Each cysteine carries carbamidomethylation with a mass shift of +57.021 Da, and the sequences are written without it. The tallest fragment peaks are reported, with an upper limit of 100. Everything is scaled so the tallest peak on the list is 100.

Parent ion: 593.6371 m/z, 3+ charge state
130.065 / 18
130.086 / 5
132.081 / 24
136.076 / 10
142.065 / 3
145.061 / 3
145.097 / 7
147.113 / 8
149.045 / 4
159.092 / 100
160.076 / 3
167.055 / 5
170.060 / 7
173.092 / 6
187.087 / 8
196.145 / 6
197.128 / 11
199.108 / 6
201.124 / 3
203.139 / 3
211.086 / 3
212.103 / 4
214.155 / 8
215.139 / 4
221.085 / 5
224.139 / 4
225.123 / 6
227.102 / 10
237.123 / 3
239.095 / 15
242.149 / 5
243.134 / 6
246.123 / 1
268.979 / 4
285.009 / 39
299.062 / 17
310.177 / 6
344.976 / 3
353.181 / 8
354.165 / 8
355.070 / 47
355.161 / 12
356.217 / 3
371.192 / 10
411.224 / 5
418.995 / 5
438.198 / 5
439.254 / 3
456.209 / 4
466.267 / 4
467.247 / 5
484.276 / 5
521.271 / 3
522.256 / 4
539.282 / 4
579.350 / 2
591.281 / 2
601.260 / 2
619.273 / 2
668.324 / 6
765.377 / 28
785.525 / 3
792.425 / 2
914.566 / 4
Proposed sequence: QIEILSGSWPEQTYK
Est. probability: 99%
Could also be: -
Explained intensity: 52%; Protein: Complement factor H (CFH, F7E3H8); Species: Equus caballus; Observed mass: 1777.889 Da
Labelled peaks:
130.086	y1-17
136.076	imm. Y
145.061	int. SG
147.113	y1
159.092	imm. W
199.108	int. PE-28
201.124	int. LS
214.155	a2
215.139	int. IE-28
224.139	b2-18
225.123	b2-17
227.102	int. PE
242.149	b2
243.134	int. IE
310.177	y2
353.181	b3-18
354.165	b3-17
355.161	int. PEQ
356.217	int. IEI
371.192	b3
411.224	y3
456.209	int. PEQT
466.267	b4-18
467.247	b4-17
484.276	b4
521.271	y4-18
522.256	y4-17
539.282	y4
579.350	b5-18
619.273	int. PEQTY
668.324	y5
765.377	y6

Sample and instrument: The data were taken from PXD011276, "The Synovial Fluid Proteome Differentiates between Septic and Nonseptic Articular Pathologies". Organism(s): Equus caballus. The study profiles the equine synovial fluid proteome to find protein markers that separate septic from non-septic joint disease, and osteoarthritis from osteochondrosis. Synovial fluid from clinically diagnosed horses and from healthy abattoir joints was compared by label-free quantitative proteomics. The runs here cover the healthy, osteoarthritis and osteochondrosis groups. The sample: material: synovial fluid; health: healthy; collection: post mortem, abattoir; extract: ProteoMiner low-abundance protein enrichment, on-bead tryptic digest. Enzyme: trypsin. Acquisition instrument: Q Exactive.